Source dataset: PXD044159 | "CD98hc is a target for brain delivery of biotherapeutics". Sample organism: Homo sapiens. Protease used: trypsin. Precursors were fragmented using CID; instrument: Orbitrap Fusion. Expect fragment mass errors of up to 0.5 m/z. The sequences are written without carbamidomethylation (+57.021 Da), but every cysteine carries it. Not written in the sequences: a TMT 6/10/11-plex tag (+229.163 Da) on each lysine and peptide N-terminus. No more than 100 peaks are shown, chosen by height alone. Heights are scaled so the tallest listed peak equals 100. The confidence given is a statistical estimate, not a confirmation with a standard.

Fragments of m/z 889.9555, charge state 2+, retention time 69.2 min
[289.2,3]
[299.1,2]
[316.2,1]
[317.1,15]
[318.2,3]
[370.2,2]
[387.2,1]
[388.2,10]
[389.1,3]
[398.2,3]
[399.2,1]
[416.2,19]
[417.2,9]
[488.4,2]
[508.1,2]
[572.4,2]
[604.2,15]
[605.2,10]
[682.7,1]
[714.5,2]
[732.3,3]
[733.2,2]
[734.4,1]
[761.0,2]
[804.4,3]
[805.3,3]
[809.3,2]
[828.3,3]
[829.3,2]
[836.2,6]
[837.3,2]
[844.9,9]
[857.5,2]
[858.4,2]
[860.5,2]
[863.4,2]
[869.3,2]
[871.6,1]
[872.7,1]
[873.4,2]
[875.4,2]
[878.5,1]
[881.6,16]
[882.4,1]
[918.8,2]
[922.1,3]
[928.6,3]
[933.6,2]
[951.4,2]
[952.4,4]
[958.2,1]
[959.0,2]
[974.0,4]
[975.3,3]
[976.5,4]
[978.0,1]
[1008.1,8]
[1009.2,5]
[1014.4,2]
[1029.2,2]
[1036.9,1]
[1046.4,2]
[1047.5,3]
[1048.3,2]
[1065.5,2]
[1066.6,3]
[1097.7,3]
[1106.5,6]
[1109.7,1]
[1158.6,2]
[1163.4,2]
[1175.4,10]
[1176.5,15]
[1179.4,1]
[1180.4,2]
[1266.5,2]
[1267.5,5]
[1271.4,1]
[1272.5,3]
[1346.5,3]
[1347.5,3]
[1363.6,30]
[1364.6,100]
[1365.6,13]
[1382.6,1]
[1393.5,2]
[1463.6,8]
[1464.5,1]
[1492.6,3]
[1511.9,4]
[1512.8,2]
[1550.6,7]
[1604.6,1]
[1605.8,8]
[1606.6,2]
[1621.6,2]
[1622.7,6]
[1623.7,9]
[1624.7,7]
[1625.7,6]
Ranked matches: {"SVPSNNFAEGCVLR": 0.99}
Calculated monoisotopic mass: 1777.8984 Da; Precursor mass error: -1.1 ppm; Taxon: Homo sapiens; Measured neutral mass: 1777.896 Da; Cleavage: one end was not made by the enzyme
Ion assignments:
289.2  a1
317.1  b1
370.2  y3-NH3
387.2  y3
388.2  a2
398.2  b2-H2O
416.2  b2
604.2  y5
733.2  y6
734.4  y6 13C
804.4  y7
828.3  b6
951.4  y8
1046.4  b8
1047.5  y9-H2O
1065.5  y9
1175.4  b9
1346.5  y12-NH3
1363.6  y12
1364.6  a11
1463.6  a12